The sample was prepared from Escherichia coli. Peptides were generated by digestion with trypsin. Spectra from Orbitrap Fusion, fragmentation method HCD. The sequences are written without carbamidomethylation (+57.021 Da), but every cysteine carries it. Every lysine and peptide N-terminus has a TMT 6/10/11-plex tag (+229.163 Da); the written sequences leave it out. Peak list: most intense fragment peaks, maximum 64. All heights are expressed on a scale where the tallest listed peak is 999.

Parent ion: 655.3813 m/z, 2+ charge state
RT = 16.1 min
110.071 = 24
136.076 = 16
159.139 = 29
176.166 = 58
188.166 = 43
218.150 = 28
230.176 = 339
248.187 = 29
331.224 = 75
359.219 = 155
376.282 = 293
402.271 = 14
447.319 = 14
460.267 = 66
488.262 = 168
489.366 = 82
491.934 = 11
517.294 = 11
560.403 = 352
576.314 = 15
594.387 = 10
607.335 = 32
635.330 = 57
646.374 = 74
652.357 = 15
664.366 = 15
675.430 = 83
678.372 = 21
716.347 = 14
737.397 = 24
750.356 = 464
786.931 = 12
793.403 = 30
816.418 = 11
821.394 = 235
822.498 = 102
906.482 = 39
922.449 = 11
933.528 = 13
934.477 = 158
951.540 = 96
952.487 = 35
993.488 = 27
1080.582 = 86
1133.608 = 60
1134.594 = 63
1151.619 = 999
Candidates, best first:
  EEFDAIK, 0.99
Elemental formula: C54[13C]8H98N10[15N]2O18
Intensity explained: 56%
Cleavages seen: 6 of 6
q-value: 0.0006
From protein: DNA-directed RNA polymerase subunit beta' (rpoC, P0A8T8)
Residues: 15-21
Protein's organism: Escherichia coli
Measured neutral mass: 1308.748 Da
Termini: one end was not made by the enzyme
Residues the ladder does not order: none
Explained peaks:
m/z 331.224: a(1)
m/z 359.219: b(1)
m/z 376.282: y(1)
m/z 460.267: a(2)
m/z 488.262: b(2)
m/z 489.366: y(2)
m/z 560.403: y(3)
m/z 607.335: a(3)
m/z 635.330: b(3)
m/z 646.374: parent-H2O(2+)
m/z 675.430: y(4)
m/z 750.356: b(4)
m/z 793.403: a(5)
m/z 821.394: b(5)
m/z 822.498: y(5)
m/z 906.482: a(6)
m/z 933.528: y(6)-H2O
m/z 934.477: b(6)
m/z 951.540: y(6)